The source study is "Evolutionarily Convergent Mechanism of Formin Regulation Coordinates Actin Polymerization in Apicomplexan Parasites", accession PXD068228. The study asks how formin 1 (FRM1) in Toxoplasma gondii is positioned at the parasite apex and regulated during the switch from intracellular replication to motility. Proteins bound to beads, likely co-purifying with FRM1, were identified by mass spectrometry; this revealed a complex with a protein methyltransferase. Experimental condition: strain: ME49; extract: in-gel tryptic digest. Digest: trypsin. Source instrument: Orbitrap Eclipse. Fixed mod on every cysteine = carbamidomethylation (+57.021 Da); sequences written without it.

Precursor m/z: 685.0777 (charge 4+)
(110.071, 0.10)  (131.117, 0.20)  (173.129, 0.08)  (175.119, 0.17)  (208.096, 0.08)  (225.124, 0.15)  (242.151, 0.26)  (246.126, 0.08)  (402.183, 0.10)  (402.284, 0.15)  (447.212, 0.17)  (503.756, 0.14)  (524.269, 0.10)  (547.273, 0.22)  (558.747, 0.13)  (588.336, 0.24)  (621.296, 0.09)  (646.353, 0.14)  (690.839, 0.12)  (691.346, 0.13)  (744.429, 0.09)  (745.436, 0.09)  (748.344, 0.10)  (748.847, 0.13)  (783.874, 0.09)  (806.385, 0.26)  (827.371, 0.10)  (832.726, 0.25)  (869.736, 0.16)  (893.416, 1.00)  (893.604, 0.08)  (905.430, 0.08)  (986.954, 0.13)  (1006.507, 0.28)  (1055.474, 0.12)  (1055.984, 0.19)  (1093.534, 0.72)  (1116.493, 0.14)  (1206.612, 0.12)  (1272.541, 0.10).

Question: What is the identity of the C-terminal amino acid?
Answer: R = arginine.

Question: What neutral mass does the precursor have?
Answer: Mass (neutral) 2736.282 Da, computed as (m/z − 1.00728) × 4.

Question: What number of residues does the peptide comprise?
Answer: Residues: 23.

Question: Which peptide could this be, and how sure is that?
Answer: LQCILHYNEADSSLSISCEDKVR
Chance of being right: 99%

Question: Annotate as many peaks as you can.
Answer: {"893.42": "y7", "1093.53": "y9", "1006.51": "y8", "242.15": "b2", "806.39": "y6", "832.73": "y21^3", "547.27": "y9^2", "1055.98": "y18^2+i", "447.21": "y7^2", "175.12": "y1", "402.28": "y3", "225.12": "b2-17", "646.35": "y5", "503.76": "y8^2", "986.95": "y17^2", "691.35": "y12^2+i", "1206.61": "y10", "1055.47": "y18^2", "690.84": "y12^2", "402.18": "b3", "110.07": "immonium H", "524.27": "internal CILH", "783.87": "y14^2", "905.43": "y16^2"}

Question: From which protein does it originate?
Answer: IMC sub-compartment protein ISP1 (ISP1, A0A125YZB4), residues 88 to 110.